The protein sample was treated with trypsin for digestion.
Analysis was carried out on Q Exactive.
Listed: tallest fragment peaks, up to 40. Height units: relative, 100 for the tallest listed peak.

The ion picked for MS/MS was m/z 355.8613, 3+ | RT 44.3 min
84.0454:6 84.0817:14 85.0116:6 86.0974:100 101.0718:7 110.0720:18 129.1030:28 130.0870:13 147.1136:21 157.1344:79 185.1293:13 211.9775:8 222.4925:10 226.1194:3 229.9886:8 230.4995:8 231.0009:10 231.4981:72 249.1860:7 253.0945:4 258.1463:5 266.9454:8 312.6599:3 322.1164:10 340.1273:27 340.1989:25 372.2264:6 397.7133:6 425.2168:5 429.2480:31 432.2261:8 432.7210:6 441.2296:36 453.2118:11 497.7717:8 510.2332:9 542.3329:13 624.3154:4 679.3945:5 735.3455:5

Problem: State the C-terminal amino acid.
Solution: Lysine (K).

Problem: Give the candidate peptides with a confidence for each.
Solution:
1) ALSDHIGPQK (prob. 99%)

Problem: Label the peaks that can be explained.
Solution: [(86.0974, "imm L/I"), (157.1344, "a2"), (441.2296, "y8²⁺"), (429.2480, "y4"), (129.1030, "y1-H2O"), (340.1273, "int. SDH"), (340.1989, "y6²⁺"), (147.1136, "y1"), (110.0720, "imm H"), (84.0817, "imm K-NH3"), (542.3329, "y5"), (130.0870, "y1-NH3"), (185.1293, "b2"), (453.2118, "int. LSDH"), (322.1164, "int. SDH-H2O"), (432.2261, "y8-H2O²⁺"), (497.7717, "y9²⁺"), (101.0718, "imm Q"), (397.7133, "y7²⁺"), (432.7210, "y8-NH3²⁺"), (372.2264, "y3"), (84.0454, "imm Q-NH3"), (679.3945, "y6"), (258.1463, "y2-NH3"), (253.0945, "int. DH"), (226.1194, "int. PQ")]

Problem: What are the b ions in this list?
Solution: b2.